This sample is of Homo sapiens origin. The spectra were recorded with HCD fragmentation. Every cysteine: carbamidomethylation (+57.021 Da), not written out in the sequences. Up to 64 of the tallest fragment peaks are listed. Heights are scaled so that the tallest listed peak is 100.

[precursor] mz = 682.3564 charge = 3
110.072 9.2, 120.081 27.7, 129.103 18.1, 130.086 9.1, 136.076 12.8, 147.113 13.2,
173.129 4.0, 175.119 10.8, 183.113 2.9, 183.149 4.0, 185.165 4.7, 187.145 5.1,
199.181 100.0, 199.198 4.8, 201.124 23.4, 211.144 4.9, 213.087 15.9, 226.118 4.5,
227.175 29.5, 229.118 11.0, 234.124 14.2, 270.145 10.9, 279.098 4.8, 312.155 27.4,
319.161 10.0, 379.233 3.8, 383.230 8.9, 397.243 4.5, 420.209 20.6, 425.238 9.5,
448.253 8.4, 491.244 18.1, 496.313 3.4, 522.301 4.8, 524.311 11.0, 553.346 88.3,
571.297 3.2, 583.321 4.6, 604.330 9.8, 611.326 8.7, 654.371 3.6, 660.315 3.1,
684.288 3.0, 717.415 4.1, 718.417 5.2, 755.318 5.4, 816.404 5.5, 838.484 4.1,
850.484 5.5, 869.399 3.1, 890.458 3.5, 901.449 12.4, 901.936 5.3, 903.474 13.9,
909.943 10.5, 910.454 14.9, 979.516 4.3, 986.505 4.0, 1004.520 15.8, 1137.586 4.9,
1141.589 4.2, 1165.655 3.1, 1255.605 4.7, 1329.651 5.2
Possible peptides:
1) IISTVEFNHTGELLATGDK - 99%
Chemical formula: C90H145N23O31
Peak assignments:
a(2)	199.18
b(2)	227.18
Imm-F	120.08
internal IS	201.12
y(4)	420.21
y(1)-H2O	129.10
y(5)	491.24
y(10)	1004.52
y(9)	903.47
y(1)	147.11
internal VE	229.12
y(17)++	909.94
y(3)	319.16
y(6)	604.33
Imm-H	110.07
y(1)-NH3	130.09
b(4)-H2O	397.24
y(11)	1141.59
y(7)	717.42
internal IS-CO	173.13
y(10)-H2O	986.51
b(5)-H2O	496.31
y(11)++	571.30
internal IS-H2O	183.11